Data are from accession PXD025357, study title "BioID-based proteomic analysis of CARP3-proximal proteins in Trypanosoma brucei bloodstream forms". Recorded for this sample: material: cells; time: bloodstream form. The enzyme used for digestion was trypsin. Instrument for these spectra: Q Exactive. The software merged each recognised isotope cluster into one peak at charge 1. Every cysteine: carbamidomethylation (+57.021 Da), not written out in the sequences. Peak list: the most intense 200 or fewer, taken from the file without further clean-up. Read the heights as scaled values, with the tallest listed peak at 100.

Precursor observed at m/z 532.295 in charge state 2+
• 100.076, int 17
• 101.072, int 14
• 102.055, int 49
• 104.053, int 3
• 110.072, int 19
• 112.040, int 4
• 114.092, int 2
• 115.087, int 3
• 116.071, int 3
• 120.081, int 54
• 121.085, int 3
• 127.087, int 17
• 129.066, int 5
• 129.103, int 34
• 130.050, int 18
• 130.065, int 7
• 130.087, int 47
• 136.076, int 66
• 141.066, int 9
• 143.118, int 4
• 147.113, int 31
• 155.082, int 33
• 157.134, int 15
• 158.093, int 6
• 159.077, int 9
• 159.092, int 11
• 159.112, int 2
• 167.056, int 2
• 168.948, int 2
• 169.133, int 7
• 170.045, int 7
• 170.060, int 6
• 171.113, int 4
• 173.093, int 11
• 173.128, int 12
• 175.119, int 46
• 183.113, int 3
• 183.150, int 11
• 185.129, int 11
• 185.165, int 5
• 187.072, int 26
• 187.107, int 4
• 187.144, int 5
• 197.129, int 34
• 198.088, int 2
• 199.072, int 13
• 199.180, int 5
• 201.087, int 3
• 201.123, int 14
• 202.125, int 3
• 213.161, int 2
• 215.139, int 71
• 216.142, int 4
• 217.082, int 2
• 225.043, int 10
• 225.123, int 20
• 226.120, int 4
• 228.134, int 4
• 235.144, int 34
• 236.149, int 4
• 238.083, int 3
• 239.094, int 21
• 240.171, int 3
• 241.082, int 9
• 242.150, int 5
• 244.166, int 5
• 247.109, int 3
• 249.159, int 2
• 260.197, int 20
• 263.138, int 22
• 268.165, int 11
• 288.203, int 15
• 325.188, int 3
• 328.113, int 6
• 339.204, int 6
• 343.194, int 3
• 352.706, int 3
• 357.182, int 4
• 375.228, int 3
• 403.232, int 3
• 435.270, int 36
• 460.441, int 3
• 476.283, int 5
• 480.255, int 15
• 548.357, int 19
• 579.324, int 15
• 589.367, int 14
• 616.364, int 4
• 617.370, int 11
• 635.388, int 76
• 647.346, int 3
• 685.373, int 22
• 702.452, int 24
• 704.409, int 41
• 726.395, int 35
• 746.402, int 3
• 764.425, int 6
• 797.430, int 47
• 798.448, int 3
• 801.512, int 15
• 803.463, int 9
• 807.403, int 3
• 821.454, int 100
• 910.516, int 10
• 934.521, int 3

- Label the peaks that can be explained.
  175.119 y1 +R
288.203 y2 +L
435.270 y3 +F
548.357 y4 +L
635.388 y5 +S
764.425 y6 +E
821.454 y7 +G
158.093 y1-NH3
617.370 y5-H2O
225.123 b2-H2O
102.055 a1
215.139 a2
120.081 F immonium
121.085 F immonium+i
216.142 a2+i

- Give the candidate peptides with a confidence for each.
  ELGESLFLR
Confidence: 0.99

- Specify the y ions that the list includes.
  y1, y2, y3, y4, y5, y6 and y7.